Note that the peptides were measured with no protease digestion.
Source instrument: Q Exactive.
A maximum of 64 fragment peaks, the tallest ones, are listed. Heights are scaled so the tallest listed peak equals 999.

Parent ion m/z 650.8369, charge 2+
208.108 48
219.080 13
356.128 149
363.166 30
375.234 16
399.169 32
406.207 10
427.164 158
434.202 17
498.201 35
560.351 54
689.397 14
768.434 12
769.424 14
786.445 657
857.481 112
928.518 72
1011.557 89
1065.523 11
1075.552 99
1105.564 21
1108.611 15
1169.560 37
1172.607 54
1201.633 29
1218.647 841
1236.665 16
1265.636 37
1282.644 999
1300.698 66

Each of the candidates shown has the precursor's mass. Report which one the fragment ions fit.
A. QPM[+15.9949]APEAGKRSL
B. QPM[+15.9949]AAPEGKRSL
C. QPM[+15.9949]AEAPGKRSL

Answer: B
Matching the b and y ions to the spectrum gives 7 for A, 9 for B and 7 for C.

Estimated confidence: near certain
Interpreted peaks: y7 (786.45) | b4-NH3 (427.16) | b3-NH3 (356.13) | y8 (857.48) | y10 (1075.55) | y10-CH4SO (1011.56) | y9 (928.52) | y5 (560.35) | y11 (1172.61) | b2-H2O (208.11) | b11 (1169.56) | b5-NH3 (498.20) | y3 (375.23) | y11-CH4SO (1108.61) | y7-NH3 (769.42) | y6 (689.40) | int. M[+15.9949]A (219.08) | y7-H2O (768.43)